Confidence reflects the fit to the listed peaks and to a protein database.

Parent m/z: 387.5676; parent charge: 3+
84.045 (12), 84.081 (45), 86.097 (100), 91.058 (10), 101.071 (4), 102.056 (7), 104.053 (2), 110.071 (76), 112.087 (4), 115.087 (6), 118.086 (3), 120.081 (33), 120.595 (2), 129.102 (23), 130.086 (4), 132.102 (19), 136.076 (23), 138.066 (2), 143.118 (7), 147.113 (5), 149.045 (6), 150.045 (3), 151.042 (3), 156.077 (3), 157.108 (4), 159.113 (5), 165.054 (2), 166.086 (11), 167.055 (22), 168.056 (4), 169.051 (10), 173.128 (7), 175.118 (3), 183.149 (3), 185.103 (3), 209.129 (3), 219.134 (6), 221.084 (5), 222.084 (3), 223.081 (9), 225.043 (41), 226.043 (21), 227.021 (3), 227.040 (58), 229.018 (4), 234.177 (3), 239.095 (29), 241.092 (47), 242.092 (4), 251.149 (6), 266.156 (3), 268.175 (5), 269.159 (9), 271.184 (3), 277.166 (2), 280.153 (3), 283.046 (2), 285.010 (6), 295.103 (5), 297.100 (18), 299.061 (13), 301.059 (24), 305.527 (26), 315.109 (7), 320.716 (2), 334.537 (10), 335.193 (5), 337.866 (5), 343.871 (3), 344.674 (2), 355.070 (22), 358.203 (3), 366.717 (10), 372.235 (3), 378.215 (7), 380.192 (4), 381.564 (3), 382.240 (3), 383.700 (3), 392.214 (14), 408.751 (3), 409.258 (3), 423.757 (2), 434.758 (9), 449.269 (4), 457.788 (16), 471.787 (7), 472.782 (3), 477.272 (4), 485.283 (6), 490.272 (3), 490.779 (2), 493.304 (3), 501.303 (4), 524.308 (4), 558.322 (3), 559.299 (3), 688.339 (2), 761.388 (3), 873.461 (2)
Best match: RRKQYPISL
Conf.: 0.55
Observed mass: 1159.681 Da
Peak labels:
86.10: L/I immonium
84.08: K-NH3 immonium
136.08: Y immonium
132.10: y1
84.05: Q-NH3 immonium
366.72: b5^2
471.79: b7^2
219.13: y2
112.09: R-NH3 immonium
157.11: b2^2
101.07: Q immonium
358.20: b5-NH3^2
381.56: parent-H2O^3

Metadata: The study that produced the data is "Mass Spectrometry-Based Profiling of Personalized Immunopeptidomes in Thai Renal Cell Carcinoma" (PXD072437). Derived from Homo sapiens. The sample: material: kidney tumour tissue; clinical group: renal cell carcinoma; extract: HLA class I immunopeptides (W6/32 immunoprecipitation); fraction: 2. No protease step here; the peptides were measured undigested. The instrument was Q Exactive HF.